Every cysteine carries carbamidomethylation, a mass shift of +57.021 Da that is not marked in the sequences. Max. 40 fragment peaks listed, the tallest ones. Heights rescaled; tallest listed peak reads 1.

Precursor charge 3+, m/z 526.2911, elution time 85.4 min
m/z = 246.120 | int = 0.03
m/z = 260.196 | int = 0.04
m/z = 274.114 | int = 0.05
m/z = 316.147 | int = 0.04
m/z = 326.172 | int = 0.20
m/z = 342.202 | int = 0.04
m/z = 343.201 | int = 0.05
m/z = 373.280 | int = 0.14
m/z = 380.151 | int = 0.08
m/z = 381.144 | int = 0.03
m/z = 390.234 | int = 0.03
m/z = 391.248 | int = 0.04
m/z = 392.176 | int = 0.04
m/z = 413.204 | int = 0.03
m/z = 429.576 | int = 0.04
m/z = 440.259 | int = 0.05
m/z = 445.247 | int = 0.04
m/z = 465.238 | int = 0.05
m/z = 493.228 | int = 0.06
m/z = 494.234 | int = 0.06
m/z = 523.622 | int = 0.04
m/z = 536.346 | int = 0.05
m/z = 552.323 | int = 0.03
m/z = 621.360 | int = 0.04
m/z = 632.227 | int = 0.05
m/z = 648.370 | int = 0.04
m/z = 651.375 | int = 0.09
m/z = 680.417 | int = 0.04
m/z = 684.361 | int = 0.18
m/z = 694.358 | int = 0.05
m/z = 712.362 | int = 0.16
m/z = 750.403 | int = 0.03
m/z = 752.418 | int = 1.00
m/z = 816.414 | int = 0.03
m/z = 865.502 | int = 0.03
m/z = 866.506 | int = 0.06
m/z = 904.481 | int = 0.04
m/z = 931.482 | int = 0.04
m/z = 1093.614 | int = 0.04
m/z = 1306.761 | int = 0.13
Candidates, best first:
* SWPLDLLTDYIIK, confident, 99%
Modifications: none
Molecular formula: C76H117N15O21
Theoretical neutral mass: 1575.8548 Da
Mass error: -2.1 ppm
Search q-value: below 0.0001
Neutral mass: 1575.851 Da
Order not fixed by the main ion series: S1-W2, P3-L4, D5-L6, I12-K13
Interpreted peaks: 246.120 a(2) | 260.196 y(2) | 274.114 b(2) | 326.172 internal PLD | 342.202 internal LDL | 373.280 y(3) | 493.228 internal LTDY | 536.346 y(4) | 651.375 y(5) | 694.358 b(6)-H2O | 712.362 b(6) | 752.418 y(6) | 865.502 y(7) | 1093.614 y(9)

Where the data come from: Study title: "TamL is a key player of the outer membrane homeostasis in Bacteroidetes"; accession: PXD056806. Sample source (organism): Flavobacterium johnsoniae. Proteins were cut into peptides with trypsin. For these measurements the instrument was timsTOF Pro.